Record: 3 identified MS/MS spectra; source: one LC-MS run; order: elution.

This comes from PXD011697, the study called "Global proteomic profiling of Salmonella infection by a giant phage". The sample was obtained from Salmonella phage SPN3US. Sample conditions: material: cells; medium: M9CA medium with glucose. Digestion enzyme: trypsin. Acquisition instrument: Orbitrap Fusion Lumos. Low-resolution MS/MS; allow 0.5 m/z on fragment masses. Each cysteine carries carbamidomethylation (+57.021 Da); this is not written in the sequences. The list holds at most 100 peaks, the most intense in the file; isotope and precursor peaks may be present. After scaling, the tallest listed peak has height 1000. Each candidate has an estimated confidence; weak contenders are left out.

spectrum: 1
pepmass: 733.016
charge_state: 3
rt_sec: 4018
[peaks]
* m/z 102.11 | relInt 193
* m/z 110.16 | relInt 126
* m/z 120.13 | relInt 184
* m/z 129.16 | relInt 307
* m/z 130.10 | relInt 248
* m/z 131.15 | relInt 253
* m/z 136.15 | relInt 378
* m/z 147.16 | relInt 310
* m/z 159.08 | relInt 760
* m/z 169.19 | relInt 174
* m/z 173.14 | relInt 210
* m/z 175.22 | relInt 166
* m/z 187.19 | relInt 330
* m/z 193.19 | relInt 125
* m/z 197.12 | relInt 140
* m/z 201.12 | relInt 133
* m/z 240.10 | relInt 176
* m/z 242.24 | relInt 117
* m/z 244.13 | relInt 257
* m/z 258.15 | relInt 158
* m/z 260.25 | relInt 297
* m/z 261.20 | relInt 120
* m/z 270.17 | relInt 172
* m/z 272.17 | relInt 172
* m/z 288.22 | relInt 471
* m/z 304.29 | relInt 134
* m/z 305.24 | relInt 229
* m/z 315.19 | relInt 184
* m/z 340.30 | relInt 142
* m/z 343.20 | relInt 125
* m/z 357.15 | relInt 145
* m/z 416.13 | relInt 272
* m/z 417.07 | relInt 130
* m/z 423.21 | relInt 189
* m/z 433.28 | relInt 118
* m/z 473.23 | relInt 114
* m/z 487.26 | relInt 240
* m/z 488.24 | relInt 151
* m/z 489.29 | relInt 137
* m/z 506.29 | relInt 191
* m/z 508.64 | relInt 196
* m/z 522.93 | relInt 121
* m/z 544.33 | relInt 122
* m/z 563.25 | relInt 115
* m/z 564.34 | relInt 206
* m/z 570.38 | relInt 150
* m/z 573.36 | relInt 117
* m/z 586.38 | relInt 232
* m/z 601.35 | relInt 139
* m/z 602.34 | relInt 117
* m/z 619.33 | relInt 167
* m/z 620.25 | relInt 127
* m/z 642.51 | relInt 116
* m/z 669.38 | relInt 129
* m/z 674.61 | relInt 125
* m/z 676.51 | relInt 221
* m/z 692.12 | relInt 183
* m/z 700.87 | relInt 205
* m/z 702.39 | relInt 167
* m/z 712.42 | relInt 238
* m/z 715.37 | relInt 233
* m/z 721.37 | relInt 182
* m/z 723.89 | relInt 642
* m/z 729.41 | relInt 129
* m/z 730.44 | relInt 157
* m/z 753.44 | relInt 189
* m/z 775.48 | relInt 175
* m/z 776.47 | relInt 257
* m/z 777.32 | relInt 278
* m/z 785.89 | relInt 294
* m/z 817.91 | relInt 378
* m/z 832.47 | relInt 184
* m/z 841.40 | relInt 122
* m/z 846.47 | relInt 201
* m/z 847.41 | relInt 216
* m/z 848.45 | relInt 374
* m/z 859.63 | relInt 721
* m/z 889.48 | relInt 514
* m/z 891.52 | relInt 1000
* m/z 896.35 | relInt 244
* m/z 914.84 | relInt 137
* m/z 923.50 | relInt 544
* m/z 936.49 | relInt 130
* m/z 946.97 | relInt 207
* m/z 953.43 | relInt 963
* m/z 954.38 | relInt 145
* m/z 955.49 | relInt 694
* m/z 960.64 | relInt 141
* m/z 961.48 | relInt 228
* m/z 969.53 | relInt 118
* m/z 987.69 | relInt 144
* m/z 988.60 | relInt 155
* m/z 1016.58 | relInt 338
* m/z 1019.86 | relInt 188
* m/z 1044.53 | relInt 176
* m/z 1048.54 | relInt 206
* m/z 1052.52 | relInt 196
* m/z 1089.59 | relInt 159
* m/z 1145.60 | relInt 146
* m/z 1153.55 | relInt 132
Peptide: TGEQFERPVTVGYM(diox)YM(ox)LK
Certainty: 0.85
Alternative assignments: another sequence or form (prob. 0.15)
Peaks accounted for:
891.52 y14++
953.43 y7
159.08 b2
955.49 y15++
723.89 b13-H2O++
288.22 b3
136.15 imm. Y
817.91 y13++
848.45 b7
147.16 y1
129.16 y1-H2O
260.25 y2
416.13 b4
131.15 a2
896.35 y6
715.37 y5-H2O
1048.54 y17++
1052.52 y8
753.44 y12++
120.13 imm. F
1044.53 b9
270.17 b3-H2O
570.38 y4
1145.60 b10
954.38 y7 isotope
1153.55 y9
522.93 b9++
969.53 b16++
573.36 b10++
242.24 y2-H2O
563.25 b5
473.23 b8++

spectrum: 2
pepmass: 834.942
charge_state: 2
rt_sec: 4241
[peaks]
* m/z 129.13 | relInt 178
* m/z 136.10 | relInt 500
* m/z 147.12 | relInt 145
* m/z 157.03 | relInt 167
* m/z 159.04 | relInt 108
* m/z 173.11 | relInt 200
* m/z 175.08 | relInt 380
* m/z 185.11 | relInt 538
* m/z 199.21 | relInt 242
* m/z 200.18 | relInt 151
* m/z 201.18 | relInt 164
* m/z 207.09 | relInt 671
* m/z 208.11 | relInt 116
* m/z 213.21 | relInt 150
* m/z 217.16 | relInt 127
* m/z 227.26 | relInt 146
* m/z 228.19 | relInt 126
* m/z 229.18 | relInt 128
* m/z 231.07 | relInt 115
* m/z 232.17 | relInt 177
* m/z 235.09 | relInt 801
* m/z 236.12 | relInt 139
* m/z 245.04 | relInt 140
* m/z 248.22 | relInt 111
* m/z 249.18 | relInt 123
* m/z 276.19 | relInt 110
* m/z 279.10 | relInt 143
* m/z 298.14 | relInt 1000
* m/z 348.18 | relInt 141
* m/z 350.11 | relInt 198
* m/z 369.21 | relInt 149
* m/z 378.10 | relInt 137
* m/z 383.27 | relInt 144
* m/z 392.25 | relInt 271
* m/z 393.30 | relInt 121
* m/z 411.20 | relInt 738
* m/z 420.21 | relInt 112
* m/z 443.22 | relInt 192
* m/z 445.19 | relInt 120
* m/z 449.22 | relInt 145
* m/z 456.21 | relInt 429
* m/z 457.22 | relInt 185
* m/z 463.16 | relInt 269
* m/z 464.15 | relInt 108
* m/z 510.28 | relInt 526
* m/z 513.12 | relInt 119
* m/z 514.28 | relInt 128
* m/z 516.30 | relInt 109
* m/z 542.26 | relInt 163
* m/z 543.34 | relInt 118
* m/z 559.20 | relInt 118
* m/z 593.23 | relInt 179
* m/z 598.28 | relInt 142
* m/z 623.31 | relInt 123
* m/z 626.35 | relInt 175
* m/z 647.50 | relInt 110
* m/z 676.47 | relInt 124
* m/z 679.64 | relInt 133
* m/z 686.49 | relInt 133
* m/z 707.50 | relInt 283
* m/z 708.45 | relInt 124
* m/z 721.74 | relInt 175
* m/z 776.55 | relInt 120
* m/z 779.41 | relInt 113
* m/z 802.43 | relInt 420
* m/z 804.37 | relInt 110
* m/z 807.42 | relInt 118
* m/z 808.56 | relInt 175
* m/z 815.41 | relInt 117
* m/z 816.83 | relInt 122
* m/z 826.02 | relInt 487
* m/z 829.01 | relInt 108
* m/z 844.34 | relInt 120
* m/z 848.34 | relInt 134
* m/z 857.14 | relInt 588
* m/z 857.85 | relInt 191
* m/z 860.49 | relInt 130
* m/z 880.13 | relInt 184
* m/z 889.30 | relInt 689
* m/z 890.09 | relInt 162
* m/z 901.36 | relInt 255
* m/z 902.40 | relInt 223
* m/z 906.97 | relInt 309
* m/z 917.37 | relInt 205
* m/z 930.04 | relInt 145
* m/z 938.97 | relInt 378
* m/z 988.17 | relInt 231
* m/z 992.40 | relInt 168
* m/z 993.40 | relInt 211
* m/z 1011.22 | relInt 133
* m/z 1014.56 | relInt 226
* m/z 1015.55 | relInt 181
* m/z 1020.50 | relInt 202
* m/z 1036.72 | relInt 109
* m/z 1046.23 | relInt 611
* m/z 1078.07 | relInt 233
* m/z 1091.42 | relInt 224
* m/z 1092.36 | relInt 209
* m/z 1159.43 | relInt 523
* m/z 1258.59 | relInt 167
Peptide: (+26)-SALLVLEDGTQFHGR
Certainty: 0.85
Alternative assignments: another sequence or form (prob. 0.15)
Peaks accounted for:
298.14 b3
411.20 b4
1046.23 y9
185.11 b2
510.28 b5
1159.43 y10
826.02 parent-H2O++
802.43 y7
175.08 y1
917.37 y8
232.17 y2
1258.59 y11
157.03 a2 or y1-H2O
369.21 y3
383.27 a4
686.49 y12++
623.31 b6
516.30 y4

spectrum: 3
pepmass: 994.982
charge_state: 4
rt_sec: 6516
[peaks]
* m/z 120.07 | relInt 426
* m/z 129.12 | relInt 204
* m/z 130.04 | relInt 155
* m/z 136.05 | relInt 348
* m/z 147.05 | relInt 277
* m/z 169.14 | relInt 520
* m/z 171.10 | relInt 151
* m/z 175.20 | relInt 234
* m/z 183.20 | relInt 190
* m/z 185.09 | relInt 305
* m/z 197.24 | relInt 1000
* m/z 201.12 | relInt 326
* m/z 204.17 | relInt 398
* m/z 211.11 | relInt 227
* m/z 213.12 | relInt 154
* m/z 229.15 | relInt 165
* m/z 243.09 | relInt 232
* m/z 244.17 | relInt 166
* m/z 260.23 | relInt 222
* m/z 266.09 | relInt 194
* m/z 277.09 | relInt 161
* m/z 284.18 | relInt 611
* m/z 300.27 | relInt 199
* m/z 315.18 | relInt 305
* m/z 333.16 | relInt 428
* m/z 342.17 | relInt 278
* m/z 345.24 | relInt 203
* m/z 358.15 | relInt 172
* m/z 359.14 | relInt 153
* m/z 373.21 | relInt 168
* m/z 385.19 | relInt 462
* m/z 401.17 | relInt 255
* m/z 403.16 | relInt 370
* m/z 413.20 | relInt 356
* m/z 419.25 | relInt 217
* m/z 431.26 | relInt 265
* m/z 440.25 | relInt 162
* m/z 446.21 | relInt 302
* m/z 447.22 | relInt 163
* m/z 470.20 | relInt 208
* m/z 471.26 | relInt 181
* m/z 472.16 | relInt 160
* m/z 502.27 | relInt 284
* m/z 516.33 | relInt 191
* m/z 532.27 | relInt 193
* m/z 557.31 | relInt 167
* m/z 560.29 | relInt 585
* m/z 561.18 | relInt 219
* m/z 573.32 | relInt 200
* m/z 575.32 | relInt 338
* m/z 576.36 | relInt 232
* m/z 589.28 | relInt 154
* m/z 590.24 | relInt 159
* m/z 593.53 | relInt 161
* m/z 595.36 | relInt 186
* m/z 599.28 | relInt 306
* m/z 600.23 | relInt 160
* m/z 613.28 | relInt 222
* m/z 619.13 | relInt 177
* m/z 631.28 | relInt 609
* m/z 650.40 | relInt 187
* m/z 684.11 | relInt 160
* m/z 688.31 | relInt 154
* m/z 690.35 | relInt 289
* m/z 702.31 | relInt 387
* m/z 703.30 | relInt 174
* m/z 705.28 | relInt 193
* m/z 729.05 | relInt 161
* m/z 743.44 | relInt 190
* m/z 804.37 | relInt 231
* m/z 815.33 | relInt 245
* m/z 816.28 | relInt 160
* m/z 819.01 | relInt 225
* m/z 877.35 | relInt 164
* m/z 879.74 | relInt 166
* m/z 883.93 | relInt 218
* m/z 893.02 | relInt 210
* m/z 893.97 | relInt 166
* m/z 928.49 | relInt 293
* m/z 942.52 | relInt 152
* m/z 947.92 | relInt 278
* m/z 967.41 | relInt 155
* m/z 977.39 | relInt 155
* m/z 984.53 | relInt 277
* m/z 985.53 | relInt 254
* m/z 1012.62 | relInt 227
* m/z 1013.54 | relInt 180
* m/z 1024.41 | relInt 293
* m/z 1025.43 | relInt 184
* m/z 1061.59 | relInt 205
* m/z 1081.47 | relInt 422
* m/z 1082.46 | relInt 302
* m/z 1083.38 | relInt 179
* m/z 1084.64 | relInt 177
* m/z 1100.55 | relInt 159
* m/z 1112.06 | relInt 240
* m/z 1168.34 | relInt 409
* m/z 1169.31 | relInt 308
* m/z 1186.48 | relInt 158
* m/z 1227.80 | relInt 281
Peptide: (+26)-IGSFEAALLAYVDRDHAPLMQEINQSGGYNDEIEGK
Certainty: 0.90
Peaks accounted for:
197.24 b2
284.18 b3
631.28 b6
560.29 b5
169.14 a2
333.16 y3
120.07 imm. F
1081.47 y10
1168.34 y11
204.17 y2
702.31 b7
413.20 b4-H2O
136.05 imm. Y
575.32 y5
1169.31 y11 isotope
315.18 y3-H2O
446.21 y4
1082.46 y10 isotope
928.49 b9
1024.41 y9
690.35 y6
1227.80 b22++
147.05 y1
431.26 b4
815.33 b8
804.37 y7
613.28 b6-H2O
561.18 b5 isotope
893.02 b16++
1061.59 y19++
129.12 y1-H2O
266.09 b3-H2O
1025.43 y9 isotope
703.30 b7 isotope
557.31 y5-H2O
816.28 b8 isotope
967.41 y8